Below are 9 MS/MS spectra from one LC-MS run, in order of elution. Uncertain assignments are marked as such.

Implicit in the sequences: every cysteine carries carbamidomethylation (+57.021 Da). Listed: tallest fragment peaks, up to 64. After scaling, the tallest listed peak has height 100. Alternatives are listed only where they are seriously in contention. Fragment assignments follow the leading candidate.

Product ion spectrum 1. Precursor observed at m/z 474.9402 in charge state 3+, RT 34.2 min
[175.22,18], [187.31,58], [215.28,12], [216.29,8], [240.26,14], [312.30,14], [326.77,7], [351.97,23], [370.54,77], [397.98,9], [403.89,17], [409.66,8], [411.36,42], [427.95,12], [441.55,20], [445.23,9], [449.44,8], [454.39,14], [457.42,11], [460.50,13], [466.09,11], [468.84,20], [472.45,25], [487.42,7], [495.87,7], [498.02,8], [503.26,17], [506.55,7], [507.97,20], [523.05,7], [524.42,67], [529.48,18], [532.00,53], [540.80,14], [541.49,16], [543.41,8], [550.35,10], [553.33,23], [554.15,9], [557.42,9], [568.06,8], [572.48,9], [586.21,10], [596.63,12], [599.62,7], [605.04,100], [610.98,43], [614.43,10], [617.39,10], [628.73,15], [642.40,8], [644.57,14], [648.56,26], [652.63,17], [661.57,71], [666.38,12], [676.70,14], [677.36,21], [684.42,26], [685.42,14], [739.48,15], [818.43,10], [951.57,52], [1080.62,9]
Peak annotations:
175.22,y1
312.30,y2
411.36,y3
524.42,y4
326.77,y5++
739.48,y6
370.54,y6++
427.95,y7++
951.57,y8
1080.62,y9
540.80,y9++
605.04,y10++
661.57,y11++
215.28,b2
472.45,b4
684.42,b6
506.55,y4-H2O
532.00,y9-H2O++
454.39,b4-H2O
498.02,b9-H2O++
187.31,a2
441.55,b8-H2O++ or y11+++
652.63,y5 or y11-H2O++
685.42,b6 isotope
Peptide matches:
1. TLKEPN[Deamidated]SKLVHR, probability 0.99
Mass error: -0.2 ppm
Matched intensity: 59%
Bond coverage: 11 of 11

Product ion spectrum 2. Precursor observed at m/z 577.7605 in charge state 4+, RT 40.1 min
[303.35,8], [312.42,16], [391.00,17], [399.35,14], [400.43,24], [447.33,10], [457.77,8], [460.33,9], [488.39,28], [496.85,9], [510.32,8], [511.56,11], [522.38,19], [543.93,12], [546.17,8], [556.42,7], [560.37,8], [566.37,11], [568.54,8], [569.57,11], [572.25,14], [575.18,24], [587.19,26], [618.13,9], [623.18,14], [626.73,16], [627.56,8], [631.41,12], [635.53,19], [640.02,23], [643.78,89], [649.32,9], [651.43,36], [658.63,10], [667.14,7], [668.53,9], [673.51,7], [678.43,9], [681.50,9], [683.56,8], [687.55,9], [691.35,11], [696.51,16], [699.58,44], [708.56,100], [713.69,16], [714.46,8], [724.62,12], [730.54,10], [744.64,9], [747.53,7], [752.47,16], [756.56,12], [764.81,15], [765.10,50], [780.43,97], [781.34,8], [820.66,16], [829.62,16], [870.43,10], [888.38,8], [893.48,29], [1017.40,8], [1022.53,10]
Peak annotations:
399.35,y3
457.77,y7++
522.38,y8++
643.78,y10++
708.56,y11++
765.10,y12++
829.62,y13++
488.39,b4
651.43,b5
780.43,b6
391.00,b6++
893.48,b7
447.33,b7++
1022.53,b8
699.58,y11-H2O++
303.35,b2-NH3
460.33,a4
752.47,a6
781.34,b6 isotope
Peptide matches:
1. YRPAYELENEEDERN[Deamidated]SRH, probability 0.98
Mass error: -1.0 ppm
Matched intensity: 53%
Bond coverage: 8 of 17

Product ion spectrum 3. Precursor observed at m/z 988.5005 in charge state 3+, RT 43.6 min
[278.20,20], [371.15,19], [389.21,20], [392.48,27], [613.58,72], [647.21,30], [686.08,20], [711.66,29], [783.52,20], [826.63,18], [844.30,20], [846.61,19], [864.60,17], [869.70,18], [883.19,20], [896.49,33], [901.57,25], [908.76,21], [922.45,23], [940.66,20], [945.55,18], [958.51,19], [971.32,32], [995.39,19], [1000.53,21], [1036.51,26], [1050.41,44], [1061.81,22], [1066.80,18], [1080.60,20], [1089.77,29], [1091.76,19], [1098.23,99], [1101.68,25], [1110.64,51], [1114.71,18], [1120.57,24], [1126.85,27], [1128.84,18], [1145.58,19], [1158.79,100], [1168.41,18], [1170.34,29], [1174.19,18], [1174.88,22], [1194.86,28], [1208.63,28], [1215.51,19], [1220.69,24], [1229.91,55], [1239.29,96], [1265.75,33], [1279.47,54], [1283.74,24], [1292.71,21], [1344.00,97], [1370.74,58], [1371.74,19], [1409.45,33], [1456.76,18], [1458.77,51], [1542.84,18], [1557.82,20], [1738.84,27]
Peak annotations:
901.57,y8
1000.53,y9
1101.68,y10
1158.79,y11
1370.74,y13
1120.57,y23++
1283.74,y27++
844.30,b19++
1145.58,b25++
1229.91,b27++
783.52,y7-NH3
826.63,y16-H2O++
686.08,y13++ or y21+++
1220.69,b14 or b27-H2O++
1371.74,y13 isotope
Peptide matches:
1. LSGHGGDPGQAGGEALVSPDGTVTEAPRTVK isolated at M+3, probability 0.90
Matched intensity: 24%
Bond coverage: 10 of 30

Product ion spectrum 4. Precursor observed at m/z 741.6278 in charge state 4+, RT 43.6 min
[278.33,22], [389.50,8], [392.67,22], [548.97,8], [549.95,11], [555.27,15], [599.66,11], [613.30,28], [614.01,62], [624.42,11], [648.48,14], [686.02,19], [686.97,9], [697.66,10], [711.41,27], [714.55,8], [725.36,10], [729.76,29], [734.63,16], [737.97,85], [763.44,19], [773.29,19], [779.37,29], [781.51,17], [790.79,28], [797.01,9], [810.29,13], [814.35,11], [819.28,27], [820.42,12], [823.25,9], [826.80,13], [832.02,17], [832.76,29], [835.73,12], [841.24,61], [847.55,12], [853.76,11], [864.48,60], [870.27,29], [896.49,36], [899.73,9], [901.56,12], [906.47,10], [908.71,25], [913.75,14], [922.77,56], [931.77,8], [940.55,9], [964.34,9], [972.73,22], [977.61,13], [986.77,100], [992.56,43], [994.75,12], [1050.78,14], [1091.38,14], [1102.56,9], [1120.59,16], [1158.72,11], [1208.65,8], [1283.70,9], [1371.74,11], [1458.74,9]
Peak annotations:
901.56,y8
1158.72,y11
779.37,y15++
964.34,y19++
992.56,y20++
1120.59,y23++
1283.70,y27++
389.50,b9++
906.47,b10
977.61,b11
1091.38,b13
624.42,b7 or y18+++
686.02,y13++ or y21+++
835.73,y16++ or b19-H2O++
Peptide matches:
1. LSGHGGDPGQAGGEALVSPDGTVTEAPRTVK isolated at M+3, probability 0.90
Matched intensity: 16%
Bond coverage: 10 of 30

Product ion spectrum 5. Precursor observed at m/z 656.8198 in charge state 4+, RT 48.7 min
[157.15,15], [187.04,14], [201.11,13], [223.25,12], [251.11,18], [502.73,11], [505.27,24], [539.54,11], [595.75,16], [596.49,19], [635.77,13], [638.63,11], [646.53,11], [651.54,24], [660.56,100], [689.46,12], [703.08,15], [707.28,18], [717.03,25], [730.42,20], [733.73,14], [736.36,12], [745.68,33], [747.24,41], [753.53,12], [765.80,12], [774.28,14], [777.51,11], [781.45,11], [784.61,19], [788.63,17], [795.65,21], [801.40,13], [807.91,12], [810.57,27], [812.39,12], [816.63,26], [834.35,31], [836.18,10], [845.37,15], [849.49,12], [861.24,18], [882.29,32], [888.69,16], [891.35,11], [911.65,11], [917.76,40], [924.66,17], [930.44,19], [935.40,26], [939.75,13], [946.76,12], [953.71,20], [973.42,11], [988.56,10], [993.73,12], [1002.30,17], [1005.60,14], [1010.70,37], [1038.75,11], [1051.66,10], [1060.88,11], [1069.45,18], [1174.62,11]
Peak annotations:
505.27,y4
747.24,y7
834.35,y8
935.40,y9
251.11,b2
502.73,b10++
595.75,b12++
660.56,b13++
717.03,b14++
845.37,b17++
187.04,y1-H2O
730.42,b7-NH3
736.36,b15-H2O++
1051.66,b22-H2O++
745.68,b15++ or b23+++
930.44,b19-H2O++ or y19-H2O++
939.75,b19++ or y19++
Peptide matches:
1. HITKLGPGAEGEEIGEATSGGQN[Deamidated]GKW, probability 0.85
Mass error: -0.5 ppm
Matched intensity: 36%
Bond coverage: 9 of 25

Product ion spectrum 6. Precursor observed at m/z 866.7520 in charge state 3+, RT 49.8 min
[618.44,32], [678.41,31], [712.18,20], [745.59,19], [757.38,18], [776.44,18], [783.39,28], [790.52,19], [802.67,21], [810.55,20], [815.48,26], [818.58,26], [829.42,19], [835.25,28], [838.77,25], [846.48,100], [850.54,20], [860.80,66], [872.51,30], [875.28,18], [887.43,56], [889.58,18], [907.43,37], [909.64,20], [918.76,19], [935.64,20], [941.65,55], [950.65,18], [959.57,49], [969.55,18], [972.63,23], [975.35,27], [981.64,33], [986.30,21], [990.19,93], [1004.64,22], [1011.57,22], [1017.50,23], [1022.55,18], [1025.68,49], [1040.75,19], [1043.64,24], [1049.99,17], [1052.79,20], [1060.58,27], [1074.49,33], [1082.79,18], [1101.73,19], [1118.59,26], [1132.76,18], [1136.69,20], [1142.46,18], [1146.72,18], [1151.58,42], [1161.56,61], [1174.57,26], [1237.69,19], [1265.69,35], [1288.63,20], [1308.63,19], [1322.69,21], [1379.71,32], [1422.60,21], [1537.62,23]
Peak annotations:
678.41,y6
815.48,y7
872.51,y8
959.57,y9
1074.49,y10
1161.56,y11
1308.63,y12
1422.60,y13
712.18,y13++
1537.62,y14
941.65,y18++
990.19,y19++
1025.68,y20++
1132.76,y22++
618.44,b6
1288.63,b13
Peptide matches:
1. KGFTLAPSGTVDNFSDSGHSEISSR isolated at M+2, probability 0.99
Matched intensity: 32%
Bond coverage: 13 of 24

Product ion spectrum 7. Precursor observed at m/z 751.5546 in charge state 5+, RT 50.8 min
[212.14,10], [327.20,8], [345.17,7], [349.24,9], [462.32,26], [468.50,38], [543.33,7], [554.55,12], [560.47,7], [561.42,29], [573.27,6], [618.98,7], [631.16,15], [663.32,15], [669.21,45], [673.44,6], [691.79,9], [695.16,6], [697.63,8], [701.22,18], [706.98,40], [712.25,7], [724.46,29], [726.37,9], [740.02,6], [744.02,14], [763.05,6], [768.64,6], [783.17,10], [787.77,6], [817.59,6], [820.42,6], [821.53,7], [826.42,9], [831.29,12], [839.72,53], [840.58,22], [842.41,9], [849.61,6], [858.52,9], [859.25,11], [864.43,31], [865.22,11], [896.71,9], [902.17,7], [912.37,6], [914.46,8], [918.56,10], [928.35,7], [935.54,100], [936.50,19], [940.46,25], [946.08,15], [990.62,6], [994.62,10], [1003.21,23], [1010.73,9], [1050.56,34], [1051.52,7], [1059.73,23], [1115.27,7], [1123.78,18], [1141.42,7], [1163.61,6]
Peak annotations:
349.24,y3
462.32,y4
561.42,y5
724.46,y6
935.54,y8
468.50,y8++
1050.56,y9
1163.61,y10
842.41,b8
554.55,b10++
783.17,b14++
839.72,b15++
946.08,b17++
1003.21,b18++
1059.73,b19++
706.98,b19+++
1123.78,b20++
864.43,b24+++
940.46,b26+++
1010.73,b28+++
821.53,y7-NH3
918.56,y8-NH3
669.21,b18+++ or b12++
936.50,y8 isotope
1051.52,y9 isotope
Peptide matches:
1. HGGYKPSDQHKTDLNPDNLQGGDDLDPNYVLSSR isolated at M+1, probability 0.25
2. HGGYKPSDQHKTDLNPDN[Deamidated]LQGGDDLDPNYVLSSR, probability 0.25
3. HGGYKPSDQHKTDLNPDNLQ[Deamidated]GGDDLDPNYVLSSR, probability 0.15
4. HGGYKPSDQHKTDLN[Deamidated]PDNLQGGDDLDPNYVLSSR, probability 0.10

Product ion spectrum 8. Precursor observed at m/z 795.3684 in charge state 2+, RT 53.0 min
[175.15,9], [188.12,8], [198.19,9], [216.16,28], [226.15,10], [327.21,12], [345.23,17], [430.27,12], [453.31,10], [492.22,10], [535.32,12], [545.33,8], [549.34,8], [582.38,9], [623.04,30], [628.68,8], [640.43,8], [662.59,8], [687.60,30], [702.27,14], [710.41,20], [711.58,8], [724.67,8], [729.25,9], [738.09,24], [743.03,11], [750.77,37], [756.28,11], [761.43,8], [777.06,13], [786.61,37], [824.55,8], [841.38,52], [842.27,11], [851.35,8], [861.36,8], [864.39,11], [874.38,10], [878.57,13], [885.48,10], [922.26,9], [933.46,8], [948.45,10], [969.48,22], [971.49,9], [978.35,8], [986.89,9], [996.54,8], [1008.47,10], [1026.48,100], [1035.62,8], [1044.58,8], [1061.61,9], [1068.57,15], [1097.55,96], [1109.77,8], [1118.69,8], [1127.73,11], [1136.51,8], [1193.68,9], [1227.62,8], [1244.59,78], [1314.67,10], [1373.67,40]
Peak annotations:
175.15,y1
453.31,y3
582.38,y4
710.41,y5
841.38,y6
969.48,y7
1026.48,y8
1097.55,y9
549.34,y9++
1244.59,y10
623.04,y10++
1373.67,y11
687.60,y11++
738.09,y12++
216.16,b2
345.23,b3
492.22,b4
1136.51,b10
1008.47,y8-H2O
1227.62,y10-NH3
198.19,b2-H2O
327.21,b3-H2O
545.33,b5-H2O
861.36,b8-H2O
188.12,a2
535.32,a5
851.35,a8
711.58,y5 isotope
842.27,y6 isotope
Peptide matches:
1. NTEFAGKMQEFMR isolated at M+1, probability 0.99
Matched intensity: 64%
Bond coverage: 11 of 12

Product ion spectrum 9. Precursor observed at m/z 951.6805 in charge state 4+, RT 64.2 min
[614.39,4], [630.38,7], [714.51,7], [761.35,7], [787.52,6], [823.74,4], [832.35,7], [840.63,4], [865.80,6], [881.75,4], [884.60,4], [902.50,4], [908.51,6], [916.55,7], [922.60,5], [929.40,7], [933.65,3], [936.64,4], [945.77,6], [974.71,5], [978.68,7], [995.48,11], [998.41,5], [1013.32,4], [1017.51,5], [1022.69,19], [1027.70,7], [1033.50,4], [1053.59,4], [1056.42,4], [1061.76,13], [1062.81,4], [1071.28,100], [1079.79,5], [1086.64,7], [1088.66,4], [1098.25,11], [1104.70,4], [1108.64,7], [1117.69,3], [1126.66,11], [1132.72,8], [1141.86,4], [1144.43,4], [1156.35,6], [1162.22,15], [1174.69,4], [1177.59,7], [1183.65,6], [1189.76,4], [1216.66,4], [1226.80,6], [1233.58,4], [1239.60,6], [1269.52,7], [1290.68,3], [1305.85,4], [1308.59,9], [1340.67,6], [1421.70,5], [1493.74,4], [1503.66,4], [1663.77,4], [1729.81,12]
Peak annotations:
630.38,y6
761.35,y7
908.51,y8
995.48,y9
1108.64,y10
936.64,y16++
1061.76,y19++
1126.66,y20++
1183.65,y21++
787.52,b7
916.55,b8
1017.51,b9
1177.59,b10
1663.77,b14-NH3
Peptide matches:
1. SVTKEELETCM[Oxidation]INQ[Deamidated]PPGCPEYTILSFMGGFHGR isolated at M+1, probability 0.45
2. SVTKEELETCM[Oxidation]IN[Deamidated]QPPGCPEYTILSFMGGFHGR isolated at M+1, probability 0.35
3. SVTKEELETCMINQPP[Oxidation]GCPEYTILSFMGGFHGR isolated at M+2, probability 0.05

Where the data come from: Organism: Pogona vitticeps. The peptides come from proteins digested with trypsin. The spectra were recorded on Orbitrap Fusion Lumos. MS2 resolution: low (0.5 m/z tolerance).